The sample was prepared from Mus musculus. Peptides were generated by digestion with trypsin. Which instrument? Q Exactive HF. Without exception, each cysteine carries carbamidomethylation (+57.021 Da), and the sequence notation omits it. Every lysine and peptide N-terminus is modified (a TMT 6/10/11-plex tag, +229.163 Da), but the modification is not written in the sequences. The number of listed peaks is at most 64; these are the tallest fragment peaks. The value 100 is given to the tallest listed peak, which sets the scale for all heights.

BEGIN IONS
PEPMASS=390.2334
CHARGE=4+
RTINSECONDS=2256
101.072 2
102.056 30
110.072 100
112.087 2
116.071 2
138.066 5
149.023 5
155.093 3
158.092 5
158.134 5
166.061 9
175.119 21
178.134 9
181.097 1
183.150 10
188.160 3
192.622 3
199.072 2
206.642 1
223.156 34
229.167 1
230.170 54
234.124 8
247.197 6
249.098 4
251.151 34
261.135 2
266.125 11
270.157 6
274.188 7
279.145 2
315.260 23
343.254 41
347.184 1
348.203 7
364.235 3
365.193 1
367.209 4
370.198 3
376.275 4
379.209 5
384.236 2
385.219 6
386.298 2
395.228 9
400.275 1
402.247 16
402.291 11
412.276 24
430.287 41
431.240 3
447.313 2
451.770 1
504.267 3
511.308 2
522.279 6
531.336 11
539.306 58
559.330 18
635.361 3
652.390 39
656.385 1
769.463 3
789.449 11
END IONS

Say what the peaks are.
175.119: y_1, 274.188: y_2, 402.247: y_3, 539.306: y_4, 270.157: y_4^2+, 652.390: y_5, 789.449: y_6, 395.228: y_6^2+, 451.770: y_7^2+, 343.254: b_1, 430.287: b_2, 559.330: b_3, 656.385: b_4, 769.463: b_5, 158.092: y_1-NH3, 384.236: y_3-H2O, 385.219: y_3-NH3, 522.279: y_4-NH3, 635.361: y_5-NH3, 412.276: b_2-H2O, 315.260: a_1, 402.291: a_2, 531.336: a_3, 223.156: internal LH-CO, 251.151: internal LH, 266.125: internal HQ, 348.203: internal PLH, 364.235: internal LHI, 365.193: internal HQV, 379.209: internal IHQ, 101.072: imm. Q, 102.056: imm. E, 110.072: imm. H, 112.087: imm. R-NH3, 230.170: cleaved tag

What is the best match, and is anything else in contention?
ISEPLHIHQVR
P(correct): 99%

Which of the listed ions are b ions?
b1, b2, b3, b4 and b5.